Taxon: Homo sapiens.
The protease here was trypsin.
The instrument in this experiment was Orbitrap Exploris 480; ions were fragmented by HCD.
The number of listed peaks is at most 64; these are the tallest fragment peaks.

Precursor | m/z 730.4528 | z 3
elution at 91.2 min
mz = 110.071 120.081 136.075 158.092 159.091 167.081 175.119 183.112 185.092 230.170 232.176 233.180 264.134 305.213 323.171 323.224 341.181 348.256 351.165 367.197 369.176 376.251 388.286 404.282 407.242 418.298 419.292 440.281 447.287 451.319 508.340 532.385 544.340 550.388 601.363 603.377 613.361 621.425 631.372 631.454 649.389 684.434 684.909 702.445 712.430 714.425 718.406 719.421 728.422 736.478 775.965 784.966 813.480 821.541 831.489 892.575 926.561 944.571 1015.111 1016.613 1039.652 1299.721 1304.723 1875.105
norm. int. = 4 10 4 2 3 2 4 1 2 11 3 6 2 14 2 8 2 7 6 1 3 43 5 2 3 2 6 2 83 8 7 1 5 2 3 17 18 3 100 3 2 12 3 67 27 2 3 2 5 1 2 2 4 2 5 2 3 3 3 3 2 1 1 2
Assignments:
376.251 b1
603.377 b3
305.213 intact tag
120.081 imm. F
451.319 y1
508.340 y2
348.256 a1
728.422 b8++
718.406 b4
684.909 b7++
621.425 y3
649.389 b6++
784.966 b9++
821.541 y5
719.421 b8-H2O++
1039.652 y7
775.965 b9-H2O++
892.575 y6
736.478 y8++
Call: [+304.2071]-ALNDK[+304.2071]FASLIGK[+304.2071]
Confidence in the match: very high
Lower-ranked matches: n/a
Monoisotopic mass: 2188.3401 Da
Intensity explained: 23%
Bond coverage: 10 of 11
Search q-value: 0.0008
From protein: Keratin, type II cytoskeletal 80 (KRT80, Q6KB66)
Residues: 89-100
Measured neutral mass: 2188.337 Da
Order not shown by the fragments: L2-N3